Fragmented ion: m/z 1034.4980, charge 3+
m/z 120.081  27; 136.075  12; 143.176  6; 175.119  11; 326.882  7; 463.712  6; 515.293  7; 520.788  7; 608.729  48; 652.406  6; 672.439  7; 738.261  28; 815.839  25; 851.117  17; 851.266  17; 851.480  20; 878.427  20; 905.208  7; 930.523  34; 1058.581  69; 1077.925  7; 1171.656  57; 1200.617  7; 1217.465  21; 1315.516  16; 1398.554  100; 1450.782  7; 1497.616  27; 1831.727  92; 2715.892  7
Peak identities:
| m/z | ion |
|---|---|
| 175.119 | y1 |
| 672.439 | y6 |
| 930.523 | y8 |
| 1058.581 | y9 |
| 1171.656 | y10 |
| 738.261 | b6 |
| 608.729 | b10(2+) |
| 1315.516 | b11 |
| 1831.727 | b16 |
| 520.788 | y9-H2O(2+) |
| 1398.554 | b12-H2O |
| 1497.616 | b13-H2O |
Candidates:
- [Acetyl]-ADNHEEPHEDVTVNSDVIQEEVATLLR	90%
PTMs: acetylation on the N-terminus
Calculated mass: 3100.4585 Da
Mass error: +4.4 ppm
Matched intensity: 69%
Backbone bonds with an ion: 9 of 26
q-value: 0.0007
Protein: Dynein light chain, putative (Tb11.02.1135, Q386E6)
Position in protein: 2-28
Observed mass: 3100.472 Da

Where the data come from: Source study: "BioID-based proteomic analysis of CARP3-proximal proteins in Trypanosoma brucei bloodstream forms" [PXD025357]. Sample from Trypanosoma brucei. Experimental condition: material: cells; time: bloodstream form. Digest: trypsin. The instrument was Q Exactive. Fragments with a clear isotope pattern were recalculated as singly charged ions.